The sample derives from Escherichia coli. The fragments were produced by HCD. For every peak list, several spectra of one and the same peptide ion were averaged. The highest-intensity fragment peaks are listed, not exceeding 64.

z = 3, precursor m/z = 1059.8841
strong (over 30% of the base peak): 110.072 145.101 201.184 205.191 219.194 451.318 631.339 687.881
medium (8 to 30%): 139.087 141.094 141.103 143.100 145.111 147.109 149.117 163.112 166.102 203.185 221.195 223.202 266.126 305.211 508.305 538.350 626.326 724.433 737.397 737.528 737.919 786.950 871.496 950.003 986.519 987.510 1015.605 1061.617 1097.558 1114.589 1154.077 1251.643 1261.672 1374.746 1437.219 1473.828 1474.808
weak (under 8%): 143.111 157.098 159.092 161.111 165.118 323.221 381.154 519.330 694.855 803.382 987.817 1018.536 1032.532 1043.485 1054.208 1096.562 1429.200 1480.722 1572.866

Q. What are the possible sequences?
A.
1) (+304.21)-K(+304.21)YDMDLVVC(+57.02)GHHQDFWSK(+304.21) | almost certain, 99%

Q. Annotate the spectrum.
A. 110.072 = H immonium, 631.339 = b5^2, 451.318 = y1, 687.881 = b6^2, 538.350 = y2, 305.211 = whole tag, 1261.672 = b5, 1251.643 = y7, 871.496 = y4, 986.519 = y5, 1015.605 = b3, 626.326 = y7^2, 987.510 = y5 13C, 1114.589 = y6, 724.433 = y3, 1473.828 = b7, 508.305 = b3^2, 1154.077 = b14^2, 1097.558 = y6-17, 266.126 = HQ internal, 786.950 = b8^2, 1374.746 = b6, 1474.808 = b7 13C, 803.382 = y10^2, 1054.208 = p-17^3, 1096.562 = b13^2, 381.154 = HQD internal, 694.855 = y8^2, 159.092 = W immonium, 1032.532 = b12^2

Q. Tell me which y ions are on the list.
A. y1, y2, y3, y4, y5, y6, y7, y8 and y10.

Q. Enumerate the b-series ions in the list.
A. b3, b5, b6, b7, b8, b12, b13 and b14.

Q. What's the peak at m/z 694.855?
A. The ion y8^2 accounts for m/z 694.855: the last 8 residues (HHQDFWSK), charge 2+.

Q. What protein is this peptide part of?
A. Universal stress protein A (uspA, P0AED0), residues 101 to 118.